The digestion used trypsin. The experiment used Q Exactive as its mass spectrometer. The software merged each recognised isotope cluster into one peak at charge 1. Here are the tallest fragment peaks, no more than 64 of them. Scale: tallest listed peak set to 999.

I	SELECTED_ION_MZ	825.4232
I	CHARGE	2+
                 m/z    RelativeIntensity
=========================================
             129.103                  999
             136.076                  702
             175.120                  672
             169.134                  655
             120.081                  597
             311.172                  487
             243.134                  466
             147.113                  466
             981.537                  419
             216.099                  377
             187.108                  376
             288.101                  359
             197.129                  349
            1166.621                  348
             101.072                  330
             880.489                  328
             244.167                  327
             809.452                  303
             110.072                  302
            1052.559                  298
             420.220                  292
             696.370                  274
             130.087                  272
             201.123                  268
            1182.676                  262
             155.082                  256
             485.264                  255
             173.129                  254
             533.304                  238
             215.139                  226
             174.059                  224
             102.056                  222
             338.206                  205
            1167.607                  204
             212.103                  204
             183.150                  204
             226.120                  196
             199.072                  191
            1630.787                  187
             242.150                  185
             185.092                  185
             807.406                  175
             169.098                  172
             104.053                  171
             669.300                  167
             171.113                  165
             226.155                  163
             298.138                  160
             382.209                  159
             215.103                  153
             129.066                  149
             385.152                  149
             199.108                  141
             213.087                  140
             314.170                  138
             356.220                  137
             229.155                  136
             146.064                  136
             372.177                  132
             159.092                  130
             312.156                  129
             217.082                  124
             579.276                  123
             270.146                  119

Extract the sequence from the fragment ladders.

Precursor (2+) at m/z 825.4232: neutral mass 1648.832 Da.

From a start of water plus a proton (19.018), the y ions read from the C-terminal end:
y1 175.120: +156.102 = R
y? 420.220: +245.100 = a gap that may be M + N (this step gives no order)
y? 533.304: +113.084 = L/I
y? 696.370: +163.066 = Y
y? 809.452: +113.082 = L/I
y? 880.489: +71.037 = A
y? 981.537: +101.048 = T
y? 1166.621: +185.084 = a gap that may be A + N, or G + Q (this step gives no order)
Delta mass, final y ion to intact peptide (MH+): 483.22 = a gap of unknown composition

Reading the b ions from the N-terminus, with a proton (1.007) as the start:
b1 174.059: +173.052 = M with the terminal +42.01
b2 288.101: +114.042 = N
b3 385.152: +97.051 = P
b? 669.300: +284.148 = a gap that may be Q + R (this step gives no order)

b 385.152 plus y 1166.621 differs from the neutral mass plus two protons by 99.07 = V

From these steps alone: (ac)-MNPV<gap 185.084>TALYL<gap 245.100>R. Read L as L or I.

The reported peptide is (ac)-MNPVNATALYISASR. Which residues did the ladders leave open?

The gap of 185.084 is NA, calculated 185.080.
The gap of 245.100 is SAS, calculated 245.101.
Its calculated mass is 1648.824 Da, and the precursor gives 1648.832.

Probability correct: 99%
Fragment ions: [(136.08, "imm. Y"), (175.12, "y1"), (311.17, "internal NPV"), (981.54, "y9"), (288.10, "b2"), (1166.62, "y11"), (880.49, "y8"), (809.45, "y7"), (420.22, "y4"), (696.37, "y6"), (533.30, "y5"), (174.06, "b1"), (104.05, "imm. M"), (669.30, "b6"), (382.21, "internal PVNA"), (385.15, "b3"), (146.06, "a1")]